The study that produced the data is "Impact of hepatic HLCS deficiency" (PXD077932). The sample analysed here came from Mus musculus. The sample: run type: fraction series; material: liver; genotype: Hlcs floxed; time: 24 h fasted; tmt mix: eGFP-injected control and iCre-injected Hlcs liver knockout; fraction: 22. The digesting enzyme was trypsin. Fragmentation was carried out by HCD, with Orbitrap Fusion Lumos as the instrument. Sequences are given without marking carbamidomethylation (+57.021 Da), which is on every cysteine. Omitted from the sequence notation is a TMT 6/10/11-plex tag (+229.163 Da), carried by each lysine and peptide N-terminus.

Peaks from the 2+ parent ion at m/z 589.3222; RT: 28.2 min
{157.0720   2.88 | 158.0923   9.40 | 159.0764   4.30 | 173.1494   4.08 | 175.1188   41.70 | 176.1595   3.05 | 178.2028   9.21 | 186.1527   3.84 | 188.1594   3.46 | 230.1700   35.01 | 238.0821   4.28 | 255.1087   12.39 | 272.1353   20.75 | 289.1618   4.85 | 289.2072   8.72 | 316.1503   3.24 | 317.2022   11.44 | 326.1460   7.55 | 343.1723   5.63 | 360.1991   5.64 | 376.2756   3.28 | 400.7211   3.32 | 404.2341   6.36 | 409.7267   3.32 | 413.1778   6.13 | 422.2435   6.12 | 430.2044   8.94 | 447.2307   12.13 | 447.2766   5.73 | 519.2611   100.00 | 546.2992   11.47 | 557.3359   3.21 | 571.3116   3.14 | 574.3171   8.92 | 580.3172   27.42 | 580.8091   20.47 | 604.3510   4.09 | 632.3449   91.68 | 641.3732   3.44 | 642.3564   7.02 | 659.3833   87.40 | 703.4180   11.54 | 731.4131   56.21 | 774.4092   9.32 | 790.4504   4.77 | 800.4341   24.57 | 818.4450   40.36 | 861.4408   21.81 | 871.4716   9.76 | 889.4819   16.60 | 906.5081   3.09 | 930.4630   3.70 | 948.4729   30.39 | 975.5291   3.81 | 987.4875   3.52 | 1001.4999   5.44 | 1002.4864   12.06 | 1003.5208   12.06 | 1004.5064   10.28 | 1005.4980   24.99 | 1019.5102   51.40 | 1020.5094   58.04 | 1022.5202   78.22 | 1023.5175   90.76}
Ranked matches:
1. SSDLVSANR (prob. 0.99)
Modified residues: only the fixed ones | Elemental formula: C45[13C]4H85N14[15N]O18 | Calculated monoisotopic mass: 1176.6302 Da | Bonds covered: 8 of 8 | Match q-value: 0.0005 | Protein match: Antithrombin-III (Serpinc1, P32261) | Protein positions: 170-178 | Species: Mus musculus | Neutral mass: 1176.630 Da
Ions assigned: 158.0923 = y1-NH3, 159.0764 = int. SA, 175.1188 = y1, 230.1700 = cleaved tag, 272.1353 = y2-NH3, 289.1618 = y2, 289.2072 = a1, 316.1503 = int. SDL, 317.2022 = b1, 343.1723 = y3-NH3, 360.1991 = y3, 404.2341 = b2, 430.2044 = y4-NH3, 447.2307 = y4, 519.2611 = b3, 546.2992 = y5, 580.3172 = precursor-H2O(2+), 580.8091 = precursor-NH3(2+), 604.3510 = a4, 632.3449 = b4, 641.3732 = y6-H2O, 642.3564 = y6-NH3, 659.3833 = y6, 703.4180 = a5, 731.4131 = b5, 774.4092 = y7, 790.4504 = a6, 800.4341 = b6-H2O, 818.4450 = b6, 861.4408 = y8, 871.4716 = b7-H2O, 889.4819 = b7, 975.5291 = a8, 1003.5208 = b8